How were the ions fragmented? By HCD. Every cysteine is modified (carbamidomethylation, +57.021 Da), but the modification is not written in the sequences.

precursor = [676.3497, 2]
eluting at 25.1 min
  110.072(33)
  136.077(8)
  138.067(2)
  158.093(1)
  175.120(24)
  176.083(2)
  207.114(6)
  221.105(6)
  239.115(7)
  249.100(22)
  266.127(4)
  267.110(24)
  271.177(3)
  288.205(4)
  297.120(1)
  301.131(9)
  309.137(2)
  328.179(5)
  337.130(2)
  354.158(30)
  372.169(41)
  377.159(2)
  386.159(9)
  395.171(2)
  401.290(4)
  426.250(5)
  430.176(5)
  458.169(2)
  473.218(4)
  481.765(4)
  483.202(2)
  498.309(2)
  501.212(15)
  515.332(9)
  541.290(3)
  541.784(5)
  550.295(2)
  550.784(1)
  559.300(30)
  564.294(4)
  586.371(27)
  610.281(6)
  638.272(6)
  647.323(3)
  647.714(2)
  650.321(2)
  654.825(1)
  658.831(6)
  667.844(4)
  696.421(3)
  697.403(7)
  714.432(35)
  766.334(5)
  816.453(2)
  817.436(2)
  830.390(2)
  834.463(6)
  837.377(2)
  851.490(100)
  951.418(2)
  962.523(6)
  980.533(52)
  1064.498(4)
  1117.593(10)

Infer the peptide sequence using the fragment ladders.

At charge 2+, a precursor m/z of 676.3497 gives a neutral mass of 1350.685 Da.

From the C-terminus, the y series, with water plus one proton (19.018) as its origin:
y1 175.120: +156.102 = R
y2 288.205: +113.085 = L/I
y3 401.290: +113.085 = L/I
y4 515.332: +114.042 = N
y5 586.371: +71.039 = A
y6 714.432: +128.061 = Q
y7 851.490: +137.058 = H
y8 980.533: +129.043 = E
y9 1117.593: +137.060 = H
Step from the last y ion to MH+: 234.10 = a gap that could be A + Y, or F + S, or H + P

From the N-terminus, the b series, with one proton (1.007) as its origin:
b 372.169: +371.162 = an unassigned stretch
b 501.212: +129.043 = E
b 638.272: +137.060 = H
b 766.334: +128.062 = Q
b 837.377: +71.043 = A
b 951.418: +114.041 = N
b 1064.498: +113.080 = L/I
MH+ minus water minus the last b ion: 269.18 = a gap that could be L/I + R

What the steps support is <234.10>HEHQANLLR; they leave the rest open. L is written for L/I.

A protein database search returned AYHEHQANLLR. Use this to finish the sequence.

The gap of 234.10 is AY, calculated 234.100.
The whole peptide comes to 1350.679 Da, against 1350.685 measured.

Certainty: 0.99
Ions assigned: imm(H) = 110.07 | imm(Y) = 136.08 | y1-NH3 = 158.09 | y1 = 175.12 | a2 = 207.11 | int HE-CO = 239.12 | int HE-H2O = 249.10 | int HQ = 266.13 | int HE = 267.11 | y2-NH3 = 271.18 | y2 = 288.21 | int YH = 301.13 | b3-H2O = 354.16 | b3 = 372.17 | int EHQ-H2O = 377.16 | int EHQ = 395.17 | y3 = 401.29 | y7++ = 426.25 | int YHE = 430.18 | a4 = 473.22 | y8-H2O++ = 481.77 | b4-H2O = 483.20 | y4-NH3 = 498.31 | b4 = 501.21 | y4 = 515.33 | y9-H2O++ = 550.30 | y9-NH3++ = 550.78 | y9++ = 559.30 | y5 = 586.37 | a5 = 610.28 | b5 = 638.27 | parent-NH3++ = 667.84 | y6-NH3 = 697.40 | y6 = 714.43 | b6 = 766.33 | y7-NH3 = 834.46 | b7 = 837.38 | y7 = 851.49 | b8 = 951.42 | y8-H2O = 962.52 | y8 = 980.53 | b9 = 1064.50 | y9 = 1117.59